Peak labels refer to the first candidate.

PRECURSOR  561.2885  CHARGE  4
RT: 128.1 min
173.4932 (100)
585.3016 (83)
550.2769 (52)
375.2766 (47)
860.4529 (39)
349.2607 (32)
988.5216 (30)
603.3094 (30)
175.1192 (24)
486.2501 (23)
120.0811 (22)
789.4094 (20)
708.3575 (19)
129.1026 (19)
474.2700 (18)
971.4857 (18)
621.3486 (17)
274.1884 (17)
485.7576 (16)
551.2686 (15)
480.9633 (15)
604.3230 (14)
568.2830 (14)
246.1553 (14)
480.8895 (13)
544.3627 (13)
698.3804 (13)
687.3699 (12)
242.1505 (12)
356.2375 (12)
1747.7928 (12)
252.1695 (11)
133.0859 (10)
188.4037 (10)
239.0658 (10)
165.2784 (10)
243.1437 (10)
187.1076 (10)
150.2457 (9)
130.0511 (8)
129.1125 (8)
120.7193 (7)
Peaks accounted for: y1 (175.1192), y2 (246.1553), y4 (474.2700), y5 (603.3094), y6 (789.4094), y7 (860.4529), y8 (988.5216), y12++ (708.3575), b2 (243.1437), b5 (585.3016), b6 (698.3804), y8-NH3 (971.4857), y8-H2O++ (485.7576), y8-NH3++ (486.2501), y9-NH3++ (550.2769), b5-NH3 (568.2830), internal LQ (242.1505), immonium R (129.1125)
Top hit: NKLNDLEDALQQAK(cm)EDLAR [75%]
Precursor neutral mass: 2241.125 Da

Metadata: Organism(s): Homo sapiens. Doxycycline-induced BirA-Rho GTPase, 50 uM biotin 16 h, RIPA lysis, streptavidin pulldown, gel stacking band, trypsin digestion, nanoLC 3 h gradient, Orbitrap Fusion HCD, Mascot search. Sample details: material: immortalized podocytes, streptavidin pulldown. The proteins underwent trypsin digestion. The mass spectrometer was Orbitrap Fusion.